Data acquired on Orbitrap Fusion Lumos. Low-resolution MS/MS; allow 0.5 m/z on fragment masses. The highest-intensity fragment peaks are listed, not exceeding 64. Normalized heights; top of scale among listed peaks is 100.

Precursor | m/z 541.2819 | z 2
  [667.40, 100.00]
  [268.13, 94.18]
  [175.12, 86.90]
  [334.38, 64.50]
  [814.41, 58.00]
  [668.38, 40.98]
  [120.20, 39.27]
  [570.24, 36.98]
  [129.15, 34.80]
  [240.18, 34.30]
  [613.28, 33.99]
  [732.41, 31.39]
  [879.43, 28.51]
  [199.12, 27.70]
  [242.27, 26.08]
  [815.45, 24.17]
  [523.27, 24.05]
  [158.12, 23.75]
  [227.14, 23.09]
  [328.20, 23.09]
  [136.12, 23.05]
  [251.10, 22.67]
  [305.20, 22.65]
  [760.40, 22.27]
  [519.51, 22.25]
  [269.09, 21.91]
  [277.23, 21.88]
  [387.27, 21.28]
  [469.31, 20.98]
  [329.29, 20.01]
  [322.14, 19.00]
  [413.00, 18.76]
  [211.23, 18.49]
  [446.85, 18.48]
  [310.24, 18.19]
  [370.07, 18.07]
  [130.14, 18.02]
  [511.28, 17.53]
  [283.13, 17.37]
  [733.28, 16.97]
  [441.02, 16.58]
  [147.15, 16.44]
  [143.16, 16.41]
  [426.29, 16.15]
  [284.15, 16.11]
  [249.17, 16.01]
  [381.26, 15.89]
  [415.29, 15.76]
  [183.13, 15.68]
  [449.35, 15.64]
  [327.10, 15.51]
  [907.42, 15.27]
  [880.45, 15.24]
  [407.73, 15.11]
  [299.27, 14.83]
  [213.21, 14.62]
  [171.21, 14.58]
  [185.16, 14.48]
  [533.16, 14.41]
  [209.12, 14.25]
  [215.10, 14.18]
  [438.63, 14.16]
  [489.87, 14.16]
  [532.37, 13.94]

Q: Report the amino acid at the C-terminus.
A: Residue: arginine (R).

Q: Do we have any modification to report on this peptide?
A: Yes. To report: ammonia loss on the N-terminus.

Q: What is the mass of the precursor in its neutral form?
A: 1080.549 Da = 2 × (m/z − 1.00728).

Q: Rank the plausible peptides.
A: [Ammonia-loss]-QRFPTFFR, secure

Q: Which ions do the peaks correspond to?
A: 120.20 (immonium F) | 158.12 (y1-NH3) | 175.12 (y1) | 240.18 (a2) | 251.10 (b2-NH3) | 268.13 (b2) | 322.14 (y2) | 334.38 (y5^2) | 387.27 (a3) | 407.73 (y6^2) | 415.29 (b3) | 469.31 (y3) | 532.37 (parent-H2O^2) | 570.24 (y4) | 613.28 (b5) | 667.40 (y5) | 668.38 (y5+i) | 760.40 (b6) | 814.41 (y6) | 815.45 (y6+i) | 907.42 (b7)